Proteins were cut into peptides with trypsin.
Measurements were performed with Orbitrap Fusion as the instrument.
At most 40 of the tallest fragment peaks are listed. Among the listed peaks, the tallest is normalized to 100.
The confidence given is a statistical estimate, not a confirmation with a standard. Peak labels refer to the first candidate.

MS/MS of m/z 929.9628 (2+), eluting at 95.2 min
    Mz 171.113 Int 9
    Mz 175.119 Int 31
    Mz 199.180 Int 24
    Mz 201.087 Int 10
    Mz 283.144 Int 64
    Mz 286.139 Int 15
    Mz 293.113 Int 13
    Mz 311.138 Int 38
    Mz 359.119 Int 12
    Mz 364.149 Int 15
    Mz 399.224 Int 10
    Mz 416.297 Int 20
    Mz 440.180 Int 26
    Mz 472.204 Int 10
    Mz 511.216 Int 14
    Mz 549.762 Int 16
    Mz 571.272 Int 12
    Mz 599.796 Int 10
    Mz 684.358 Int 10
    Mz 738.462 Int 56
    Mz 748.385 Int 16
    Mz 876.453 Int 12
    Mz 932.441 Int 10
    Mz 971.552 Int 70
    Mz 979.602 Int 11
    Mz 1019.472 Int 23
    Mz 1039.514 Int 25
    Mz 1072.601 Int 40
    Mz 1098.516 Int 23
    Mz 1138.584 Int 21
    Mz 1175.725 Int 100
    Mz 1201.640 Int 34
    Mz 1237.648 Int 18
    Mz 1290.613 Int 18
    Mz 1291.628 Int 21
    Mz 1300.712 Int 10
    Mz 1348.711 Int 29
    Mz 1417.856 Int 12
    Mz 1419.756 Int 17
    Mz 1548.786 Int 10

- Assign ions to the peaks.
  175.119  y1
201.087  int(EA)
283.144  a2
293.113  int(YE)
311.138  b2
364.149  int(YEA)
416.297  y3
440.180  b3
511.216  b4
971.552  y8
1072.601  y9
1201.640  y10
1348.711  y11
1419.756  y12
1548.786  y13

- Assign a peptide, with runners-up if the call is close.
  * FYEAFETPTELDLKR (firm)
Further peaks fit a co-eluting peptide: GDLGVELPVAAVPPIQKR, charge 2, m/z 930.04; its peaks: b3 286.139, b6 571.272, b7 684.358, y6 738.462, y9 979.602, y11 1175.725, y13 1417.856